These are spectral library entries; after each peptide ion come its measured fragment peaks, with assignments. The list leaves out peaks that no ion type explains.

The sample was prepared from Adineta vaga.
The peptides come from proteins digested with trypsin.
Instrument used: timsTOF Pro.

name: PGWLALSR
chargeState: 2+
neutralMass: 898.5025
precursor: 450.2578
peak_list:
- [262.153, 1, "y2"]
- [300.173, 2, "int(WL)"]
- [313.169, 4, "a3"]
- [341.158, 12, "b3"]
- [357.192, 5, "int(GWL)"]
- [358.213, 4, "y3-17"]
- [364.709, 1, "y6-17^2"]
- [371.206, 1, "int(WLA)"]
- [375.238, 8, "y3"]
- [428.233, 5, "int(GWLA)"]
- [446.274, 40, "y4"]
- [454.247, 6, "b4"]
- [542.333, 3, "y5-17"]
- [559.358, 64, "y5"]
- [638.369, 1, "b6"]
- [727.421, 1, "y6-18"]
- [745.437, 43, "y6"]
- [784.457, 1, "y7-18"]
- [785.443, 4, "y7-17"]
- [802.458, 100, "y7"]
Assignment confidence: 0.99

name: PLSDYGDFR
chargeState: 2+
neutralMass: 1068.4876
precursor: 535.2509
peak_list:
- [211.143, 5, "b2"]
- [322.189, 24, "y2"]
- [395.191, 3, "b4-18"]
- [413.207, 8, "b4"]
- [437.211, 5, "y3"]
- [494.235, 12, "y4"]
- [526.245, 4, "precursor-18^2"]
- [640.263, 8, "y5-17"]
- [657.300, 48, "y5"]
- [730.296, 5, "b7-18"]
- [748.310, 6, "b7"]
- [772.325, 35, "y6"]
- [859.358, 100, "y7"]
- [954.433, 5, "y8-18"]
- [972.438, 28, "y8"]
- [973.439, 29, "y8+i"]
Assignment confidence: 0.99

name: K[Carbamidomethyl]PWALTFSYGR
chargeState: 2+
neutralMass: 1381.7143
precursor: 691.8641
peak_list:
- [469.257, 56, "b3"]
- [599.307, 21, "y10^2"]
- [599.811, 31, "y10^2+i"]
- [653.384, 22, "b5"]
- [682.866, 89, "precursor-18^2"]
- [683.363, 100, "precursor-18^2+i"]
- [730.349, 95, "y6"]
- [843.438, 91, "y7"]
- [914.472, 71, "y8"]
- [1100.552, 82, "y9"]
- [1197.602, 61, "y10"]
Assignment confidence: 0.90